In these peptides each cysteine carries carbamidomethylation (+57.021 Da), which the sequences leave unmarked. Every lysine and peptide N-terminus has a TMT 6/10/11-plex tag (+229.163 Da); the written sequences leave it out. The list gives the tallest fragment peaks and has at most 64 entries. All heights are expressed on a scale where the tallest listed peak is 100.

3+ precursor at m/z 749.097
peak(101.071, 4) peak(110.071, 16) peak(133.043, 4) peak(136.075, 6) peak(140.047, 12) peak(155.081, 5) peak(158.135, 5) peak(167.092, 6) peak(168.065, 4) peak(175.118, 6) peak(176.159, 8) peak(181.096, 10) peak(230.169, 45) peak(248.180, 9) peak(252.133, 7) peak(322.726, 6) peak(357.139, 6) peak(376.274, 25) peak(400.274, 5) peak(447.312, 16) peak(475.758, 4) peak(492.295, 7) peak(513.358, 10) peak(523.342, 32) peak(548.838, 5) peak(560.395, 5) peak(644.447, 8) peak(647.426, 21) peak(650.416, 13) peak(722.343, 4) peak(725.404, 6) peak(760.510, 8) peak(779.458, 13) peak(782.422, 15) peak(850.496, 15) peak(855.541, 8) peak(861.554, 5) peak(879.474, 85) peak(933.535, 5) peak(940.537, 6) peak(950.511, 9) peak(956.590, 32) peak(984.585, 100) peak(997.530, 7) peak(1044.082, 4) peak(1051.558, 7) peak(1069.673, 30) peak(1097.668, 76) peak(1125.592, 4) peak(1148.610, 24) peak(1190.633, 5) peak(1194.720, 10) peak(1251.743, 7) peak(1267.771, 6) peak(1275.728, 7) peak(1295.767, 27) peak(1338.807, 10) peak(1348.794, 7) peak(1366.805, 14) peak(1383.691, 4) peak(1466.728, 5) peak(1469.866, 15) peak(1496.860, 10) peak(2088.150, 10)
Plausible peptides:
- GKPNELPTAPGSDFK	confident
Chemical formula: C93[13C]12H168N21[15N]3O29; Calculated monoisotopic mass: 2244.2723 Da; Matched intensity: 66%; Bonds covered: 11 of 14; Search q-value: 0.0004; Protein match: DH domain-containing protein (NEMVEDRAFT_v1g224325, A7T9Y1); Residues: 71-85; Neutral mass: 2244.269 Da
Peak annotations:
peak(101.071, 4)(?) peak(110.071, 16)(?) peak(133.043, 4)(?) peak(136.075, 6)(?) peak(140.047, 12)(?) peak(155.081, 5)(internal-PG) peak(158.135, 5)(?) peak(167.092, 6)(?) peak(168.065, 4)(?) peak(175.118, 6)(?) peak(176.159, 8)(?) peak(181.096, 10)(?) peak(230.169, 45)(whole tag) peak(248.180, 9)(?) peak(252.133, 7)(?) peak(322.726, 6)(b2++) peak(357.139, 6)(internal-PGSD) peak(376.274, 25)(y1+) peak(400.274, 5)(?) peak(447.312, 16)(?) peak(475.758, 4)(y7++) peak(492.295, 7)(?) peak(513.358, 10)(?) peak(523.342, 32)(y2+) peak(548.838, 5)(?) peak(560.395, 5)(?) peak(644.447, 8)(b2+) peak(647.426, 21)(?) peak(650.416, 13)(?) peak(722.343, 4)(?) peak(725.404, 6)(y4+) peak(760.510, 8)(?) peak(779.458, 13)(?) peak(782.422, 15)(y5+) peak(850.496, 15)(?) peak(855.541, 8)(b4+) peak(861.554, 5)(?) peak(879.474, 85)(y6+) peak(933.535, 5)(?) peak(940.537, 6)(?) peak(950.511, 9)(y7+) peak(956.590, 32)(a5+) peak(984.585, 100)(b5+) peak(997.530, 7)(?) peak(1044.082, 4)(?) peak(1051.558, 7)(y8+) peak(1069.673, 30)(a6+) peak(1097.668, 76)(b6+) peak(1125.592, 4)(?) peak(1148.610, 24)(y9+) peak(1190.633, 5)(?) peak(1194.720, 10)(b7+) peak(1251.743, 7)(?) peak(1267.771, 6)(a8+) peak(1275.728, 7)(?) peak(1295.767, 27)(b8+) peak(1338.807, 10)(a9+) peak(1348.794, 7)(b9-H2O+) peak(1366.805, 14)(b9+) peak(1383.691, 4)(?) peak(1466.728, 5)(?) peak(1469.866, 15)(?) peak(1496.860, 10)(?) peak(2088.150, 10)(?)

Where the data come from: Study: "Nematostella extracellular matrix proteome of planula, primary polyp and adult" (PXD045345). Source species: Nematostella vectensis. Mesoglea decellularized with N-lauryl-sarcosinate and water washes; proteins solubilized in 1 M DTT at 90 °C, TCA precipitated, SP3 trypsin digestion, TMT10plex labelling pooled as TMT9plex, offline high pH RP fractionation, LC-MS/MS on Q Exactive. Conditions of this sample: material: decellularized mesoglea (extracellular matrix). Digestion of the proteins employed trypsin. MS instrument: Q Exactive.